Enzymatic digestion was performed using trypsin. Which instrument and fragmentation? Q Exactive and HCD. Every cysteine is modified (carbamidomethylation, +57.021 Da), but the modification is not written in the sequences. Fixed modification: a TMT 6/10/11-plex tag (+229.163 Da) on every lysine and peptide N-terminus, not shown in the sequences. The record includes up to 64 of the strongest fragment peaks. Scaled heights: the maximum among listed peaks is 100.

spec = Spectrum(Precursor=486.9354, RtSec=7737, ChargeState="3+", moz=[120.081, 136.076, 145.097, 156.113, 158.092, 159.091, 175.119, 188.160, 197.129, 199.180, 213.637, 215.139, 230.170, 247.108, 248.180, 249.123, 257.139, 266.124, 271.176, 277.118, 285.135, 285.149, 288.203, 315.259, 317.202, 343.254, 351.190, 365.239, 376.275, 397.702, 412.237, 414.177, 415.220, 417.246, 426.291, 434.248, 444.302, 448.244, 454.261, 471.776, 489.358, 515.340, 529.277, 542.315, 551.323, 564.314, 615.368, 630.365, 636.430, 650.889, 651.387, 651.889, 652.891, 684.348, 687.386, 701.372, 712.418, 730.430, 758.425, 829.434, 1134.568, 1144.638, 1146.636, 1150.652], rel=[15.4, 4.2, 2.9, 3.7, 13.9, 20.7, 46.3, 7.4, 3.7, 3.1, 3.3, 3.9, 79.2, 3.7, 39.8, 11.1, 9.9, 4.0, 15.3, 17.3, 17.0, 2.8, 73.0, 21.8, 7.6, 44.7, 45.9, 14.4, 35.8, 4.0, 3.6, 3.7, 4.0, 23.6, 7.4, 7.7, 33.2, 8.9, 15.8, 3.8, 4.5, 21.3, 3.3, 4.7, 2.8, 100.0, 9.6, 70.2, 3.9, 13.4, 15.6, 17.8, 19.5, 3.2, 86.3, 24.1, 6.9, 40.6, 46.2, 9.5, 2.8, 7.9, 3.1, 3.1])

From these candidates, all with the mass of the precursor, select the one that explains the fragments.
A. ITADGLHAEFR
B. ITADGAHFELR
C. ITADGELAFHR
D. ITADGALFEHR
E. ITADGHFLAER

Answer: B
b and y ions with a match: 8 for A, 15 for B, 8 for C, 11 for D and 8 for E.

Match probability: 0.99
Fragment matches: {"immonium F": 120.08, "y(1)-NH3": 158.09, "y(1)": 175.12, "cleaved tag": 230.17, "int(FE-CO)": 249.12, "int(HF-CO)": 257.14, "int(GAH)": 266.12, "y(2)-NH3": 271.18, "int(FE)": 277.12, "int(HF)": 285.14, "y(2)": 288.20, "a(1)": 315.26, "b(1)": 343.25, "y(5)++": 351.19, "int(HFE)": 414.18, "y(7)++": 415.22, "y(3)": 417.25, "b(2)-H2O": 426.29, "b(2)": 444.30, "b(7)++": 448.24, "b(3)": 515.34, "y(4)": 564.31, "b(4)": 630.37, "y(5)-NH3": 684.35, "b(5)": 687.39, "y(5)": 701.37, "a(6)": 730.43, "b(6)": 758.43, "y(7)": 829.43}